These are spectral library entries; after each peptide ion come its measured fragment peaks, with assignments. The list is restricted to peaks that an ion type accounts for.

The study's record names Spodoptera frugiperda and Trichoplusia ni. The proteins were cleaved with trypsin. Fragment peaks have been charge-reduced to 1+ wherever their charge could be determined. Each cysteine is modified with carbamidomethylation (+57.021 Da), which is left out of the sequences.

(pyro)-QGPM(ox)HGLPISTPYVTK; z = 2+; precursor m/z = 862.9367
110.071 | 467 [immonium H]
129.102 | 436 [y1-H2O+]
130.086 | 231 [y1-NH3+]
136.075 | 147 [immonium Y]
147.113 | 438 [y1+]
195.088 | 93 [int. HG]
201.123 | 121 [int. IS]
230.150 | 188 [y2-H2O+]
233.128 | 370 [int. PY-CO]
248.160 | 860 [y2+]
261.124 | 637 [int. PY]
266.113 | 234 [b3+]
280.165 | 241 [int. PIS-H2O]
298.176 | 320 [int. PIS]
308.171 | 88 [int. HGL]
347.228 | 375 [y3+]
360.191 | 288 [int. PYV]
399.222 | 85 [int. PIST]
413.148 | 157 [b4+]
461.239 | 179 [int. TPYV]
486.209 | 314 [b5-CH4SO+]
522.212 | 417 [a5+]
543.229 | 700 [b6-CH4SO+]
550.207 | 272 [b5+]
607.229 | 681 [b6+]
607.343 | 905 [y5+]
656.313 | 804 [b7-CH4SO+]
692.316 | 442 [a7+]
708.391 | 133 [y6+]
720.312 | 999 [b7+]
795.425 | 192 [y7+]
817.364 | 127 [b8+]
866.449 | 188 [b9-CH4SO+]
930.448 | 380 [b9+]
999.468 | 118 [b10-H2O+]
1005.560 | 898 [y9+]
1054.531 | 105 [b11-CH4SO+]
1100.516 | 290 [b11-H2O+]
1175.667 | 309 [y11+]
1314.645 | 141 [b13-CH4SO+]
1378.645 | 130 [b13+]
1724.856 | 282 [precursor+]
Confidence: 0.99